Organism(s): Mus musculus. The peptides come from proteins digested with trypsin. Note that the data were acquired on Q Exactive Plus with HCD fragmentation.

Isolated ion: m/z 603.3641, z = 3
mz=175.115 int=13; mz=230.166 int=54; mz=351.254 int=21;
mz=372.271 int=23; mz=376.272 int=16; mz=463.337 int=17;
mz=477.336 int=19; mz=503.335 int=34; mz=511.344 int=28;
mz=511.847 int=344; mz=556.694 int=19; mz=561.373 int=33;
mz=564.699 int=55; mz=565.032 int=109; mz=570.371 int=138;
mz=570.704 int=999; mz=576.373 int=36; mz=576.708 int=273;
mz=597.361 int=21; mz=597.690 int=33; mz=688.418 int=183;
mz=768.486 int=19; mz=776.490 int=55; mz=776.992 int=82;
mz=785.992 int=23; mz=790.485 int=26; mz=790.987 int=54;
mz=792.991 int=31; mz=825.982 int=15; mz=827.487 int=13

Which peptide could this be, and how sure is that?
#1 (+229.16)-K(+229.16)RPLS(+79.97)PQSK(+229.16) (confidence 0.98)

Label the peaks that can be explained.
| m/z | ion |
|---|---|
| 376.272 | y1+ |
| 688.418 | y4+ |
| 372.271 | b2++ |
| 477.336 | b4++ |
| 511.847 | b5-H3PO4++ |
| 570.704 | precursor-H3PO4+++ |
| 597.361 | precursor-H2O+++ |
| 597.690 | precursor-NH3+++ |

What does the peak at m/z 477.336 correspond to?
The ion observed at m/z 477.336 is b4++. It represents the first 4 residues (KRPL), charge 2+.

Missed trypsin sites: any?
1 left uncut: after K1.